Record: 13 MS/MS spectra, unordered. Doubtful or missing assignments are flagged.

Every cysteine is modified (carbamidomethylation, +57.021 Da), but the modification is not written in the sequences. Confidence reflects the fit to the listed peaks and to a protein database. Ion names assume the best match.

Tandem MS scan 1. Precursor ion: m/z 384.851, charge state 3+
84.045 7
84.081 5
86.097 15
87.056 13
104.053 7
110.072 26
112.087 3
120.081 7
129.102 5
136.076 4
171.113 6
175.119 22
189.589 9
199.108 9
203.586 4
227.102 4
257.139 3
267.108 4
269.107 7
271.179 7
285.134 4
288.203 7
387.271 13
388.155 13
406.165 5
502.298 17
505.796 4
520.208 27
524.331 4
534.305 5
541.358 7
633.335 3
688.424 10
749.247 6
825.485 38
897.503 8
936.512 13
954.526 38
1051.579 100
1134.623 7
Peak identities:
mz,ion
175.119,y1 +R
288.203,y2 +L
387.271,y3 +V
502.298,y4 +D
633.335,y5 +M
269.107,b2 +HM
406.165,b3 +H
203.586,b3++
520.208,b4 +N
271.179,y2-NH3
388.155,b3-H2O
749.247,b6-NH3
86.097,Imm-L/I
87.056,Imm-N
104.053,Imm-M
110.072,Imm-H
112.087,Imm-R-NH3
Potential peptides:
1. HMHNMDVLR - confident, 99%
Formula: C47H77N17O13S2 | Cleavages seen: 7 of 8 | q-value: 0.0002 | Measured neutral mass: 1151.531 Da | Residues the ladder does not order: H1-M2

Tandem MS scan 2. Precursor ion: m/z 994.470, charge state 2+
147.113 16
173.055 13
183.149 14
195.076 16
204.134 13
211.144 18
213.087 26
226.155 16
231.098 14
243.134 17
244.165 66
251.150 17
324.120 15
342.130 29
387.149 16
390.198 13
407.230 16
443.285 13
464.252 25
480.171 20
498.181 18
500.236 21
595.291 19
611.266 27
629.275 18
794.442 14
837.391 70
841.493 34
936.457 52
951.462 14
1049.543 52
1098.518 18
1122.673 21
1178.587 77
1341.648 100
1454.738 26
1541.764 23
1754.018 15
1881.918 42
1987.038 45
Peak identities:
mz,ion
147.113,y1 +K
244.165,y2 +P
407.230,y3 +Y
464.252,y4 +G
595.291,y5 +M
837.391,y7 +NQ
936.457,y8 +V
1049.543,y9 +L
1178.587,y10 +E
1341.648,y11 +Y
1454.738,y12 +L
1541.764,y13 +S
231.098,b2 +ET
226.155,y2-H2O
390.198,y3-NH3
213.087,b2-H2O
342.130,b3-H2O
629.275,b6-H2O
243.134,internal EL
Potential peptides:
1. ETESSLYELVNQMGYPK - confident, 99%
Formula: C87H134N20O31S | Cleavages seen: 13 of 16 | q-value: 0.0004 | Measured neutral mass: 1986.925 Da | Residues the ladder does not order: E1-T2, E3-S4, N11-Q12

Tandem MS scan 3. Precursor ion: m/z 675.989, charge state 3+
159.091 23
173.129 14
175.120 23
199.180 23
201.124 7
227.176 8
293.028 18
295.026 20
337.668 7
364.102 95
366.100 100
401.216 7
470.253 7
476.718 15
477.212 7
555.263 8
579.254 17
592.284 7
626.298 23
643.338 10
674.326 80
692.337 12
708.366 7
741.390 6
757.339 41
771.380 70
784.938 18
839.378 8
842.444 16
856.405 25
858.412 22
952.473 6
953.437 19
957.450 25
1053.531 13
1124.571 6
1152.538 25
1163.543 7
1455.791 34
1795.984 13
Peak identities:
mz,ion
555.263,y4
626.298,y5 +A
757.339,y6 +M
957.450,y8 +TV
856.405,b7
839.378,b7-NH3
476.718,b8-H2O++
477.212,b8-NH3++
1152.538,b10-H2O
Potential peptides:
1. QQSHLFDNVTVMANYMK - fairly confident, 90%
Formula: C88H136N24O27S2 | Cleavages seen: 5 of 16 | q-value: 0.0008 | Measured neutral mass: 2024.945 Da | Residues the ladder does not order: Q1-D7, N8-V9, T10-V11, N14-K17

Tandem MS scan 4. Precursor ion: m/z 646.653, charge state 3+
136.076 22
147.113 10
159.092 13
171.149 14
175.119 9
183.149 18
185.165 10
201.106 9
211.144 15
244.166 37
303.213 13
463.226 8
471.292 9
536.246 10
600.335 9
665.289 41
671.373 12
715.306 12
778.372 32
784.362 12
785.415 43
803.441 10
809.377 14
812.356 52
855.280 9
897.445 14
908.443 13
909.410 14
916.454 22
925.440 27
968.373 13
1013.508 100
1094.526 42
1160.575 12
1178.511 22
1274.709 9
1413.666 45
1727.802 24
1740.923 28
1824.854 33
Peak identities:
mz,ion
147.113,y1 +K
244.166,y2 +P
471.292,y4 +NL
600.335,y5 +E
671.373,y6 +A
785.415,y7 +N
916.454,y8 +M
1013.508,y9 +P
1160.575,y10 +F
1727.802,y15
1824.854,y16 +P
211.144,b2 +LP
778.372,b7
925.440,b8 +F
463.226,b8++
183.149,a2
897.445,a8
536.246,internal PTAEH
665.289,internal PTAEHE
Potential peptides:
1. LPTAEHEFPMNAENLPK - confident, 99%
Formula: C86H132N22O27S | Cleavages seen: 11 of 16 | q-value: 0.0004 | Measured neutral mass: 1936.937 Da | Residues the ladder does not order: T3-E7, N14-L15

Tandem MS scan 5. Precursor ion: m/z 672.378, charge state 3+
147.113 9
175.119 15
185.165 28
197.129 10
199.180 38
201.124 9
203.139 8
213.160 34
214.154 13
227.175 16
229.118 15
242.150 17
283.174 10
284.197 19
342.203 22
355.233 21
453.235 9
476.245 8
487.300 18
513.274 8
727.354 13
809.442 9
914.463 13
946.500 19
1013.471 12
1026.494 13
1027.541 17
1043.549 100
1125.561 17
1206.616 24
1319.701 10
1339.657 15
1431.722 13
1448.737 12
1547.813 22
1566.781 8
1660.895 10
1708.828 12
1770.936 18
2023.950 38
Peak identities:
mz,ion
147.113,y1 +K
197.129,y3++ +FV
809.442,y7
946.500,y8 +H
1043.549,y9 +P
1206.616,y10 +Y
1319.701,y11 +L
1448.737,y12 +E
1547.813,y13 +V
1660.895,y14 +I
227.175,b2 +LL
355.233,b3 +Q
513.274,y9-H2O++
1431.722,y12-NH3
1770.936,y15-H2O
199.180,a2
185.165,internal IV-CO
201.124,internal VE-CO
213.160,internal IV
214.154,internal LQ-CO
229.118,internal VE
242.150,internal LQ
342.203,internal IVE
Potential peptides:
1. LLQIVELYPHTLDSFVK - confident, 99%
Formula: C96H151N21O26 | Cleavages seen: 11 of 16 | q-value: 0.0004 | Measured neutral mass: 2014.112 Da | Residues the ladder does not order: T11-S14, F15-V16

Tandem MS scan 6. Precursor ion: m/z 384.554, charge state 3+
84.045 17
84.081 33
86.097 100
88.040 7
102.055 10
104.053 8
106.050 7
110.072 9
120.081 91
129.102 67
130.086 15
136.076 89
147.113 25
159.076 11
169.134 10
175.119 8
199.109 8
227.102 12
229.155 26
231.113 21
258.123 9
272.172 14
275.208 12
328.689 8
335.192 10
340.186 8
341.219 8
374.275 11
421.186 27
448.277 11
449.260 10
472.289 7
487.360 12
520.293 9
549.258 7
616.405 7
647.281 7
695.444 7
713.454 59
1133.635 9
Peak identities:
mz,ion
147.113,y1 +K
275.208,y2 +K
374.275,y3 +V
487.360,y4 +L
616.405,y5 +E
713.454,y6 +P
129.102,y1-H2O
130.086,y1-NH3
695.444,y6-H2O
258.123,b2-H2O
421.186,b3-H2O
647.281,b5-H2O
199.109,internal PE-CO
227.102,internal PE
340.186,internal PEL
84.045,Imm-E-H2O
84.081,Imm-K-NH3
86.097,Imm-L/I
102.055,Imm-E
120.081,Imm-F
136.076,Imm-Y
Potential peptides:
1. QFYPELVKK - confident, 99%
Formula: C56H86N12O14 | Cleavages seen: 6 of 8 | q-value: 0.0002 | Measured neutral mass: 1150.640 Da | Residues the ladder does not order: Q1-Y3

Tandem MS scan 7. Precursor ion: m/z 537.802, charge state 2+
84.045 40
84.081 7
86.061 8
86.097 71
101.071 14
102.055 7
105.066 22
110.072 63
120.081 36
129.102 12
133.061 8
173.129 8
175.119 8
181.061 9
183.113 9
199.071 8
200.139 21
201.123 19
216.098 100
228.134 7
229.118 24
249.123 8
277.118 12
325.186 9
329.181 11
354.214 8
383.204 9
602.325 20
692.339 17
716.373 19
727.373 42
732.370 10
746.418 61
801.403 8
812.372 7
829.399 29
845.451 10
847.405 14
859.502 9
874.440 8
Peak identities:
mz,ion
325.186,y5++
746.418,y6 +P
859.502,y7 +I
216.098,b2 +SQ
329.181,b3 +I
129.102,y1-H2O
199.071,b2-NH3
84.045,Imm-Q-NH3
84.081,Imm-K-NH3
86.097,Imm-L/I
101.071,Imm-Q
120.081,Imm-F
Potential peptides:
1. SQIPVQFQK - fairly confident, 90%
Formula: C49H79N13O14 | Cleavages seen: 3 of 8 | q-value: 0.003 | Measured neutral mass: 1073.589 Da | Residues the ladder does not order: S1-Q2, V5-K9

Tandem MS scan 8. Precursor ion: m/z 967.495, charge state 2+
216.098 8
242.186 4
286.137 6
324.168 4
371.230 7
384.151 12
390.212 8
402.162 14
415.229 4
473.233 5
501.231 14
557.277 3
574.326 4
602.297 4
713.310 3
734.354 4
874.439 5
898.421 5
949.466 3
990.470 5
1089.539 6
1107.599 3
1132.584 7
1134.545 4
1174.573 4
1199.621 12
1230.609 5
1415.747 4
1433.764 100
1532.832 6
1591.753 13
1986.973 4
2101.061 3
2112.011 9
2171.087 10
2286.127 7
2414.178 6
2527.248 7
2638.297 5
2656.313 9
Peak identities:
mz,ion
1107.599,y9
1433.764,y12 +PTQ
1532.832,y13 +V
402.162,b4
501.231,b5 +V
242.186,y2-H2O
1415.747,y12-H2O
384.151,b4-H2O
473.233,a5
216.098,internal SQ
Potential peptides:
1. DASQVPTQTNLQDYIIK - tentative, 60%
Measured neutral mass: 1932.975 Da

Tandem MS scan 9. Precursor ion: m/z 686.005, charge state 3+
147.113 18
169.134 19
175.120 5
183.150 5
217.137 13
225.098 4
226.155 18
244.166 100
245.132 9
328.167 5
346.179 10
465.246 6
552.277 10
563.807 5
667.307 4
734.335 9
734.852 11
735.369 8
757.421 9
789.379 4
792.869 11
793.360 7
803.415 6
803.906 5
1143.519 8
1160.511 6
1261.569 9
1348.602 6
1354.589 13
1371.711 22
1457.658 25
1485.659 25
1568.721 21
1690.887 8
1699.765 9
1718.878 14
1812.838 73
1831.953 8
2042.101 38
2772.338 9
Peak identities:
mz,ion
147.113,y1 +K
244.166,y2 +P
245.132,b2 +LM
346.179,b3 +T
1261.569,b11
1348.602,b12 +S
1485.659,b13 +H
792.869,b14++ +V
1812.838,b16 +LD
226.155,y2-H2O
328.167,b3-H2O
734.335,b13-H2O++
217.137,a2
1457.658,a13
225.098,internal SH
465.246,internal HVLD
Potential peptides:
1. LMTLGHCYGIDSHVLDPK - fairly confident, 90%
Formula: C90H142N24O27S2 | Cleavages seen: 8 of 17 | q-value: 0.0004 | Measured neutral mass: 2054.993 Da | Residues the ladder does not order: L1-M2, L4-D11, L15-D16

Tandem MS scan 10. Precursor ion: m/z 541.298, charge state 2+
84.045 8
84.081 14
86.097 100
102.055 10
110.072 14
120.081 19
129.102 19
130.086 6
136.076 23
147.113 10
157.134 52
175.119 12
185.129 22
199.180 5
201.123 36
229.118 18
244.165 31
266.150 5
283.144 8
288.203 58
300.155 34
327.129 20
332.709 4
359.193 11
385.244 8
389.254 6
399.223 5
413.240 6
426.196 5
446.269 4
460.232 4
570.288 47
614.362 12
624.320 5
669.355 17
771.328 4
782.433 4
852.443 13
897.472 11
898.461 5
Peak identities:
mz,ion
147.113,y1 +K
244.165,y2 +P
359.193,y3 +D
570.288,y5 +PN
669.355,y6 +V
782.433,y7 +I
897.472,y8 +D
185.129,b2 +AL
300.155,b3 +D
413.240,b4 +I
129.102,y1-H2O
130.086,y1-NH3
157.134,a2
385.244,a4
201.123,internal LD-CO
229.118,internal LD
327.129,internal PND
426.196,internal VPND
84.081,Imm-K-NH3
86.097,Imm-L/I
Potential peptides:
1. ALDIVPNDPK - confident, 99%
Formula: C48H80N12O16 | Cleavages seen: 7 of 9 | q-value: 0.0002 | Measured neutral mass: 1080.581 Da | Residues the ladder does not order: A1-L2, P6-N7

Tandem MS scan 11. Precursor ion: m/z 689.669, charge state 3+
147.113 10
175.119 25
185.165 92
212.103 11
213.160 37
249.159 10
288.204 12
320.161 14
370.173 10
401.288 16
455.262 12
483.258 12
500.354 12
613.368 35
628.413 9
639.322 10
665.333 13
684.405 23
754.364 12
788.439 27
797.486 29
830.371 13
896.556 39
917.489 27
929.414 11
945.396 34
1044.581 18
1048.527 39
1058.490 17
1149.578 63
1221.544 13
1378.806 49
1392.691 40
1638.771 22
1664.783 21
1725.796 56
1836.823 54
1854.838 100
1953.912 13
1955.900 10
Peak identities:
mz,ion
175.119,y1 +R
288.204,y2 +I
401.288,y3 +L
500.354,y4 +V
628.413,y5 +Q
788.439,y6 +C
917.489,y7 +E
1048.527,y8 +M
1149.578,y9 +T
1392.691,y11 +DK
754.364,y12++ +D
1638.771,y13 +M
1725.796,y14 +S
1854.838,y15 +E
1953.912,y16 +V
213.160,b2 +LV
1836.823,y15-H2O
185.165,a2
Potential peptides:
1. LVESMDDKTMECQVLIR - confident, 99%
Formula: C85H147N23O30S3 | Cleavages seen: 15 of 16 | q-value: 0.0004 | Measured neutral mass: 2065.985 Da | Residues the ladder does not order: D7-K8

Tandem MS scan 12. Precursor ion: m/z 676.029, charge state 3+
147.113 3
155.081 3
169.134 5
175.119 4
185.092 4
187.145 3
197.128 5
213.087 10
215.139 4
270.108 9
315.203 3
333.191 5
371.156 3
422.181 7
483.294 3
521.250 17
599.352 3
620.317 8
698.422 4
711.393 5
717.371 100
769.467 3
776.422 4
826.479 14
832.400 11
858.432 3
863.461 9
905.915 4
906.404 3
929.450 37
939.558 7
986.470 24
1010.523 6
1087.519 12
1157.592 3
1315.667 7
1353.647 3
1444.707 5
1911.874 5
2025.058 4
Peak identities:
mz,ion
175.119,y1 +R
422.181,y3 +CS
521.250,y4 +V
620.317,y5 +V
717.371,y6 +P
832.400,y7 +D
929.450,y8 +P
986.470,y9 +G
1087.519,y10 +T
599.352,b6
698.422,b7 +V
826.479,b9 +AG
939.558,b10 +L
155.081,internal GP
169.134,internal PV-CO
185.092,internal PD-CO
187.145,internal LT-CO
197.128,internal PV
213.087,internal PD
215.139,internal LT
270.108,internal GPD
371.156,internal TGPD
Potential peptides:
1. GKVNTVVAGLTGPDPVVCSR - confident, 99%
Formula: C86H148N26O28S | Cleavages seen: 12 of 19 | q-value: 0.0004 | Measured neutral mass: 2025.065 Da | Residues the ladder does not order: G1-V6, A8-G9, C18-S19

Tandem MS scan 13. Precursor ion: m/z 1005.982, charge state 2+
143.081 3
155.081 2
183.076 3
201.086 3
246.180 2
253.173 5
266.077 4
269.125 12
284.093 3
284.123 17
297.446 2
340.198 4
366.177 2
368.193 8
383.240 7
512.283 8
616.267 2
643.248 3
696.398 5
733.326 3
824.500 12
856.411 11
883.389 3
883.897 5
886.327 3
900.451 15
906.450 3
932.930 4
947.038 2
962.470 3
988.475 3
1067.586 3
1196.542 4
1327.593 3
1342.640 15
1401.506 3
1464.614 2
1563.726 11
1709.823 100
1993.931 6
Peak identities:
mz,ion
246.180,y2 +VK
383.240,y3 +H
512.283,y4 +E
696.398,y6 +AI
824.500,y7 +K
1067.586,y9 +QD
1342.640,y11 +CD
1709.823,y15
201.086,b2 +(+42.01)-AS
883.389,b16++
932.930,b17++ +V
183.076,b2-H2O
284.123,b3-H2O
155.081,internal PG
269.125,internal PGN
366.177,internal EHV
368.193,internal PGNV
643.248,internal PGNVCD
883.897,b16++ M+1
Potential peptides:
1. (+42.01)-ASTPGNVCDQDKAIEHVK - confident, 99%
Formula: C83H135N25O31S | Cleavages seen: 10 of 17 | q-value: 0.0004 | Measured neutral mass: 2009.949 Da | Residues the ladder does not order: A1-S2, P4-V7, C8-D9, Q10-D11, A13-I14

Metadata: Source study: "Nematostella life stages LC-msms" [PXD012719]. In terms of species, the sample is from Nematostella vectensis. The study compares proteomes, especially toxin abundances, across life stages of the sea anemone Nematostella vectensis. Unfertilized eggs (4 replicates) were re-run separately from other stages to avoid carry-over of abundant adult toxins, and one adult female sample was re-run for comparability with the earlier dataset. The protein sample was treated with trypsin for digestion. Data were collected on Q Exactive. Multiply charged fragments may be listed at their singly charged m/z, since the data were charge-deconvoluted.